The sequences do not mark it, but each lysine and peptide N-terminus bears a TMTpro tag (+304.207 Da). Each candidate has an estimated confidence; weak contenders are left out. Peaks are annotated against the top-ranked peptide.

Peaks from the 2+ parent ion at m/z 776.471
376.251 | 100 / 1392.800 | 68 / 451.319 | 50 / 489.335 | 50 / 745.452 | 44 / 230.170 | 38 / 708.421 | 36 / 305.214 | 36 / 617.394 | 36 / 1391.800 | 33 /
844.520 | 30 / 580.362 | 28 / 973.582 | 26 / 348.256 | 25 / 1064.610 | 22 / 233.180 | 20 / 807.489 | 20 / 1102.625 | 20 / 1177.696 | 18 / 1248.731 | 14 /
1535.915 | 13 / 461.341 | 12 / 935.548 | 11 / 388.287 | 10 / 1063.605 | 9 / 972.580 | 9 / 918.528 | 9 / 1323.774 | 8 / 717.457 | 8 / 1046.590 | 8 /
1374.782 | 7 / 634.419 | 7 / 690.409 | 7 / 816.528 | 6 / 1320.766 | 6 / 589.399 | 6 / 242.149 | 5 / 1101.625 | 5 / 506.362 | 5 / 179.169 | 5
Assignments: b1 (376.251), y1 (451.319), b2 (489.335), b4 (745.452), y3 (708.421), tag ion (305.214), b3 (617.394), b5 (844.520), y2 (580.362), a1 (348.256), y4 (807.489), a2 (461.341), y5 (935.548), y6 (1063.605), b6 (972.580), y5-NH3 (918.528), a4 (717.457), y3-H2O (690.409), a5 (816.528), a3 (589.399), internal-IQ (242.149), b7 (1101.625)
Top hit: AIQQVQEK
Reliability: secure
Alternatives: none in contention
Mods: only the fixed ones | Theoretical neutral mass: 1550.9277 Da | Matched intensity: 62% | Bonds covered: 7 of 7 | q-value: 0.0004 | Source protein: Nuclear mitotic apparatus protein 1 (Numa1, E9Q7G0) | Precursor neutral mass: 1550.927 Da

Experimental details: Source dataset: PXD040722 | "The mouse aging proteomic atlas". The sample is from Mus musculus. Experimental condition: strain: C57BL/6J; genotype: wild type; mixed in run: ages 6, 15, 24 and 30 months. Digestion: trypsin. Instrument: Orbitrap Fusion Lumos.